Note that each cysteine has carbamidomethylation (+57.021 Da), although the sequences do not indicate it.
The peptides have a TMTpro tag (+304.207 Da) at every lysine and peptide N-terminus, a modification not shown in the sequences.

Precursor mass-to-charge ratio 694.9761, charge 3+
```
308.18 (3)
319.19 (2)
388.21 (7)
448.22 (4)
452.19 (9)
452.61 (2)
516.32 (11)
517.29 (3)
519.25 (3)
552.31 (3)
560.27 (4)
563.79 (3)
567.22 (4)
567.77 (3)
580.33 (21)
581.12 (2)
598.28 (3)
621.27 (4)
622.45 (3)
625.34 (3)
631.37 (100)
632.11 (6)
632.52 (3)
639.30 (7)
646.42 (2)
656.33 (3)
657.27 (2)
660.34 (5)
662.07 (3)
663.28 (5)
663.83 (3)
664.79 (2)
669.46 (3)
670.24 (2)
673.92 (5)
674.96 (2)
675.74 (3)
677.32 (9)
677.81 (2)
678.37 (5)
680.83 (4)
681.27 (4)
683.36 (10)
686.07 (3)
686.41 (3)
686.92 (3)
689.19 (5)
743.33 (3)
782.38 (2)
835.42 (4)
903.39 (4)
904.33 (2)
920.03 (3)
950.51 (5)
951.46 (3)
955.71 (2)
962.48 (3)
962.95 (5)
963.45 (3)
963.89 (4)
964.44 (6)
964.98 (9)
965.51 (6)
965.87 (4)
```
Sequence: CSSPVDTECSHAEGSR [confident, 99%]
Modifications: only the fixed ones; Chemical formula: C75[13C]7H132N24[15N]2O33S2; Cleavages seen: 9 of 15; From protein: Serine/threonine-protein phosphatase 6 regulatory subunit 2 (PPP6R2, O75170); Protein positions: 769-784; Taxon: Homo sapiens; Observed mass: 2081.906 Da
Annotation: 319.19 y3 +GSR | 448.22 y4 +E | 519.25 y5 +A | 656.33 y6 +H | 743.33 y7 +S | 903.39 y8 +C | 452.19 y8(2+) | 567.22 y10(2+) +TE | 552.31 b2 +CS | 835.42 b5 +SPV | 950.51 b6 +D | 621.27 b3-H2O | 904.33 y8 iso1 | 951.46 b6 iso1

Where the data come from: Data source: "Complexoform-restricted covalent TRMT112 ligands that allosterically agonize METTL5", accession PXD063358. The sample originates from Homo sapiens. Sample conditions: strain: Ramos; material: cells; extract: streptavidin enrichment of probe-labelled proteins (protein-directed ABPP); method: TMT multiplex, MS3, Orbitrap; multiplexed conditions: DMSO or competitors FWG-1A, FWG-1B, FWG-2A, FWG-2B (50 µM, 3 h) followed by alkyne probes FWG-3A, FWG-3B, FWG-4A, FWG-4B (10 µM, 1 h); fraction: 03. Protein digestion was performed with trypsin. The data were collected using CID fragmentation. Fragment m/z values are accurate only to about 0.5.